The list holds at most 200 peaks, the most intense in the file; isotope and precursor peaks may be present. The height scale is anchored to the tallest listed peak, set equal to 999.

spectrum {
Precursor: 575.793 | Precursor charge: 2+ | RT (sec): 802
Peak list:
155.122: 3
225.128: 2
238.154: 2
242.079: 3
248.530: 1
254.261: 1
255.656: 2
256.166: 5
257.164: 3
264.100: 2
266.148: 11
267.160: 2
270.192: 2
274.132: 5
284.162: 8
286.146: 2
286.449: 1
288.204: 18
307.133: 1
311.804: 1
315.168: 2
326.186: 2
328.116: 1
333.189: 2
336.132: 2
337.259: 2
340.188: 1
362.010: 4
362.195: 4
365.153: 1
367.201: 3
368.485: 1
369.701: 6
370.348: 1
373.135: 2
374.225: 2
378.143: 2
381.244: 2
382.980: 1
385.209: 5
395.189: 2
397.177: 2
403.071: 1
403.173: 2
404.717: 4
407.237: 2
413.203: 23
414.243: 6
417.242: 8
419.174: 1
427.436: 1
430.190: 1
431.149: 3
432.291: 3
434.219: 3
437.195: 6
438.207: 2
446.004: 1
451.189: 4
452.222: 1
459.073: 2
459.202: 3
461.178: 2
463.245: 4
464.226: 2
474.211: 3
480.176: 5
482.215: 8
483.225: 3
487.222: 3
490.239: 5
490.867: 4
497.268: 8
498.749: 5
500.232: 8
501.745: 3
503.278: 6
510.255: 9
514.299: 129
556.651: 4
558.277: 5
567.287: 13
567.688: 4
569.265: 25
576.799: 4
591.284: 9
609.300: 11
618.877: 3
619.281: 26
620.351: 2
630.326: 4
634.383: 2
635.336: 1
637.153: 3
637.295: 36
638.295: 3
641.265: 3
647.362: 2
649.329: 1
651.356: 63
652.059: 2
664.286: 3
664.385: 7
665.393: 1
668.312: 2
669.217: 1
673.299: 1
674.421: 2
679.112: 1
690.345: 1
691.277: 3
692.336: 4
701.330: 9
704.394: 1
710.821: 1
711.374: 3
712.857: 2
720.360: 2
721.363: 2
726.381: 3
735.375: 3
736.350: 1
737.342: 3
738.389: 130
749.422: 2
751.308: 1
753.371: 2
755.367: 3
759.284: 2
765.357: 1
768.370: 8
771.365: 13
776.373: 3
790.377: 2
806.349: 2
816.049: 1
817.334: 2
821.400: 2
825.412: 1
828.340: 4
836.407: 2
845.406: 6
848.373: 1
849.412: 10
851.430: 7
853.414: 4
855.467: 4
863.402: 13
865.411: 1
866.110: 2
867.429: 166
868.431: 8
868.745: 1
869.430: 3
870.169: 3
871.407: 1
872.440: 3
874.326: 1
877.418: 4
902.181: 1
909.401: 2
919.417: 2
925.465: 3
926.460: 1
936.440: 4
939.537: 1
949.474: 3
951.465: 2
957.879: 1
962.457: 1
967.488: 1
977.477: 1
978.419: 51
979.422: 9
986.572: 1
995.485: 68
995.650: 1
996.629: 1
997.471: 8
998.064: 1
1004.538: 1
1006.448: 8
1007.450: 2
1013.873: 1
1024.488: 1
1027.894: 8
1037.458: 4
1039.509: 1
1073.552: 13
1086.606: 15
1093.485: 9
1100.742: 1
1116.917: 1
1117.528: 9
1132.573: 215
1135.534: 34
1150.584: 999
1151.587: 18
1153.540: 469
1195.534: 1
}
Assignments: 288.204 is y2, 417.242 is y3, 514.299 is y4, 651.356 is y5, 326.186 is y5(2+), 738.389 is y6, 369.701 is y6(2+), 867.429 is y7, 434.219 is y7(2+), 995.485 is y8, 284.162 is b2, 413.203 is b3, 500.232 is b4, 637.295 is b5, 270.192 is y2-H2O, 497.268 is y4-NH3, 849.412 is y7-H2O, 977.477 is y8-H2O, 266.148 is b2-H2O, 395.189 is b3-H2O, 619.281 is b5-H2O, 256.166 is a2, 385.209 is a3, 609.300 is a5, 567.287 is prec-NH3(2+), 1150.584 is prec, 340.188 is int PEL, 638.295 is b5 iso1, 868.431 is y7 iso1, 869.430 is y7 iso2, 1151.587 is prec iso1
Best hit: (+42.01)-IQESHPELR
Match confidence: 90%
Modifications: acetylation on the N-terminus
Elemental formula: C49H79N15O17
Matched intensity: 58%
Cleavages seen: 7 of 8
Species: Homo sapiens
Precursor neutral mass: 1149.571 Da
Residues the ladder does not order: L8-R9

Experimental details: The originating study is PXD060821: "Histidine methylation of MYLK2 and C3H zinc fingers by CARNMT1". The study's record names Caenorhabditis elegans and Homo sapiens. Recorded for this sample: strain: Flp-In T-REx 293 (HEK293-derived). Peptides were produced with trypsin as the protease. The spectra were recorded on timsTOF Pro.